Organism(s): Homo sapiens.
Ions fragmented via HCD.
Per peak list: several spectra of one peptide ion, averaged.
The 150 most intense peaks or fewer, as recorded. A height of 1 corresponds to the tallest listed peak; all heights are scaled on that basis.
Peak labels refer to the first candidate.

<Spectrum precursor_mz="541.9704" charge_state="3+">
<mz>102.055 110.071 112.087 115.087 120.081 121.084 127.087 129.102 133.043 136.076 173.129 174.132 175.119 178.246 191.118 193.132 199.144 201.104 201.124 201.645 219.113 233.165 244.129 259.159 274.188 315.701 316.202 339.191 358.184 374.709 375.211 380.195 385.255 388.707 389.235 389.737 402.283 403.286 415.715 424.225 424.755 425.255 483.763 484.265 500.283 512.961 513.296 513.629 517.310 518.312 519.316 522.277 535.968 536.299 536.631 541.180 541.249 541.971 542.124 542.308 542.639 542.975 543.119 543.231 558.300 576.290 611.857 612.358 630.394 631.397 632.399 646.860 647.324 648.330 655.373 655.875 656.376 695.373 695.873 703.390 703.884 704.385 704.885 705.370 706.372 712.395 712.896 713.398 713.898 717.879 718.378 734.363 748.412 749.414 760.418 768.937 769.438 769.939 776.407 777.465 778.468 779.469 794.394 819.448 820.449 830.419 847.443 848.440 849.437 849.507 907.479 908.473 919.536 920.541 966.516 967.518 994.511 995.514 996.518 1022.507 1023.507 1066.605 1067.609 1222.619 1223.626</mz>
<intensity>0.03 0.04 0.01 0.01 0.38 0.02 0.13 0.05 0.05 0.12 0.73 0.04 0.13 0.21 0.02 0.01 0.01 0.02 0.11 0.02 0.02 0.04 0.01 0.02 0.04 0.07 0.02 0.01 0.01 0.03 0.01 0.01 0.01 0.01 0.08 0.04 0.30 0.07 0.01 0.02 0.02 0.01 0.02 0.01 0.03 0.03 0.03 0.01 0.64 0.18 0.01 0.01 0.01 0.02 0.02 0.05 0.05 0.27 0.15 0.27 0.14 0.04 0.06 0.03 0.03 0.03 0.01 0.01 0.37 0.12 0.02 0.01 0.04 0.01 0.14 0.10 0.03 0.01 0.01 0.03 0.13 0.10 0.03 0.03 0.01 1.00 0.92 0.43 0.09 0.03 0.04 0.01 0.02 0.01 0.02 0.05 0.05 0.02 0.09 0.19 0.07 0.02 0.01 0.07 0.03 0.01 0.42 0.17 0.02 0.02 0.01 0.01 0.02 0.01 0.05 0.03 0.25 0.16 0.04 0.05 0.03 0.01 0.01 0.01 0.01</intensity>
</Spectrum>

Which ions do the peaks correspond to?
y1 175.119, y2 274.188, y3 402.283, y3^2+ 201.645, y4 517.310, y4^2+ 259.159, y5 630.394, y5^2+ 315.701, y6 777.465, y6^2+ 389.235, y7^2+ 424.755, y8 919.536, y9 1066.605, y10^2+ 611.857, y11^2+ 655.373, y12^2+ 712.395, y13^2+ 768.937, y13^3+ 512.961, b2 201.124, b5 558.300, b6 705.370, b7 776.407, b7^2+ 388.707, b8 847.443, b8^2+ 424.225, b9 994.511, b11 1222.619, y3-NH3 385.255, y3-NH3^2+ 193.132, y4-NH3 500.283, y11-NH3^2+ 646.860, y12-H2O^2+ 703.390, y12-NH3^2+ 703.884, b7-NH3^2+ 380.195, b8-NH3 830.419, b8-NH3^2+ 415.715, a2 173.129, a7 748.412, a8 819.448, a9 966.516, precursor-H2O^3+ 535.968, precursor-NH3^3+ 536.299, precursor^3+ 541.971, internal FA-CO 191.118, internal FA 219.113, internal DK 244.129, internal NSR 358.184, internal RFA 375.211, R-NH3 immonium 112.087, F immonium 120.081, F immonium iso1 121.084, a2 iso1 174.132, y5^2+ iso1 316.202, y6^2+ iso1 389.737, y3 iso1 403.286, y7^2+ iso1 425.255, y13^3+ iso1 513.296, y13^3+ iso2 513.629, y4 iso1 518.312, y4 iso2 519.316, precursor-NH3^3+ iso1 536.631, precursor^3+ iso1 542.308, precursor^3+ iso2 542.639, precursor^3+ iso3 542.975, y10^2+ iso1 612.358, y5 iso1 631.397, y5 iso2 632.399, y11^2+ iso1 655.875, y11^2+ iso2 656.376, y12-NH3^2+ iso1 704.385, y12-NH3^2+ iso2 704.885, b6 iso1 706.372, y12^2+ iso1 712.896, y12^2+ iso2 713.398, y12^2+ iso3 713.898, a7 iso1 749.414, y13^2+ iso1 769.438, y13^2+ iso2 769.939, y6 iso1 778.468, y6 iso2 779.469, a8 iso1 820.449, b8 iso1 848.440, b8 iso2 849.437, y8 iso1 920.541, a9 iso1 967.518, b9 iso1 995.514, b9 iso2 996.518, y9 iso1 1067.609, b11 iso1 1223.626

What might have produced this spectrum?
SLNSRFAAFIDKVR
ID confidence: high